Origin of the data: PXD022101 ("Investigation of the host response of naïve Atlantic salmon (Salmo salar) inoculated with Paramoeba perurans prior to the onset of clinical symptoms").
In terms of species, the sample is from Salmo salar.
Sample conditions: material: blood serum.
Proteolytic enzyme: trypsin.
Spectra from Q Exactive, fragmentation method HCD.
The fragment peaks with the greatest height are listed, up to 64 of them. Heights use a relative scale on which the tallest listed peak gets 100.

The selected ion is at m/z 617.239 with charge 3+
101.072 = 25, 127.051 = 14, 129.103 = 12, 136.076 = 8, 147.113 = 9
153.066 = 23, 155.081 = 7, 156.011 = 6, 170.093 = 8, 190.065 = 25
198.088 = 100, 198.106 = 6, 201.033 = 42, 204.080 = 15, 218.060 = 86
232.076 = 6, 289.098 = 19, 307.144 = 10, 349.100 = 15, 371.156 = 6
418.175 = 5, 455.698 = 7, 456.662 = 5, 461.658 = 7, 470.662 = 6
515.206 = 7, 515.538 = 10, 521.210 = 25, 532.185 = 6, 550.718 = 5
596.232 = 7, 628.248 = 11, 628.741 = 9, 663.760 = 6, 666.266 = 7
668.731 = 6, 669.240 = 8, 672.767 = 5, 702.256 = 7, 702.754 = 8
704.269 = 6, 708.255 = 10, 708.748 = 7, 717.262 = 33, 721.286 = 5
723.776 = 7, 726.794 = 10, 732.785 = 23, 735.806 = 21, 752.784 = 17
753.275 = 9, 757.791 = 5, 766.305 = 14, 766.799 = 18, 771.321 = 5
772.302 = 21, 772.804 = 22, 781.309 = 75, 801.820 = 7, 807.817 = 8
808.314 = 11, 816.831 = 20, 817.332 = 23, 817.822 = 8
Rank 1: GC(cam)APGSEVGSPFC(cam)AQC(cam)K, carrying a potassium ion in place of a proton (+37.956 Da) at an undetermined site (0.90)
Matched peaks: imm Q 101.072, y1-H2O+ 129.103, y1+ 147.113, a2+ 190.065, b2+ 218.060, b3+ 289.098, y2+ 307.144, y3-NH3+ 418.175, y7++ 455.698, y14+++ 521.210, y5+ 666.266, y12++ 704.269, y13-H2O++ 723.776, y13++ 732.785, y14-H2O++ 772.302, y14-NH3++ 772.804, y14++ 781.309, y15-H2O++ 807.817, y15-NH3++ 808.314, y15++ 816.831, y15++ isotope 817.332